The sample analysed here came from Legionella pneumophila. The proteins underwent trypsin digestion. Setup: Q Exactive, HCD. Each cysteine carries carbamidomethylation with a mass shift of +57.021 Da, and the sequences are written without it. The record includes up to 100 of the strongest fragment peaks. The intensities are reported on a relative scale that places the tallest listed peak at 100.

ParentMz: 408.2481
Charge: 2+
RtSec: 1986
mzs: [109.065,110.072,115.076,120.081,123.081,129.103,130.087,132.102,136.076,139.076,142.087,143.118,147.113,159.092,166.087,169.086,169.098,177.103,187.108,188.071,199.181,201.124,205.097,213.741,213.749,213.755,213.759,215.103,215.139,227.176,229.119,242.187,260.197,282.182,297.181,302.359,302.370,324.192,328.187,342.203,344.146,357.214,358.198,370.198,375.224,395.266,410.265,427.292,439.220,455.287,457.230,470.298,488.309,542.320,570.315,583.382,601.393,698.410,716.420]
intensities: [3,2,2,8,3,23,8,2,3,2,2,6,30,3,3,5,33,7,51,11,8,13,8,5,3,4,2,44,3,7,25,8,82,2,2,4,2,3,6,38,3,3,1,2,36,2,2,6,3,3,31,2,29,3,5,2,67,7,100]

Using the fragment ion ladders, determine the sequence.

Given a precursor m/z of 408.2481 and a charge of 2+, the neutral mass equals 814.482 Da.

y series from the C-terminal end, starting value H2O + H+ (19.018):
y1 147.113: +128.095 = K
y2 260.197: +113.084 = L/I
y3 375.224: +115.027 = D
y4 488.309: +113.085 = L/I
y5 601.393: +113.084 = L/I
y6 716.420: +115.027 = D
Final y -> MH+: 99.07 = V

b ions in order from the N-terminus, measured from a proton (1.007):
b2 215.103: +214.096 = a gap that fits D + V (order open)
b3 328.187: +113.084 = L/I

The peptide matched here is VDLLDLK; its mass is calculated as 814.480 Da. These steps cannot tell L from I.

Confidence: almost certain
Marked peaks:
mz,ion
129.103,y_1-H2O
130.087,y_1-NH3
147.113,y_1
187.108,a_2
199.181,internal-LL-CO
201.124,internal-DL-CO
215.103,b_2
227.176,internal-LL
229.119,internal-DL
242.187,y_2-H2O
260.197,y_2
328.187,b_3
342.203,internal-DLL
357.214,y_3-H2O
358.198,y_3-NH3
375.224,y_3
455.287,internal-LLDL
457.230,internal-DLLD
470.298,y_4-H2O
488.309,y_4
583.382,y_5-H2O
601.393,y_5
698.410,y_6-H2O
716.420,y_6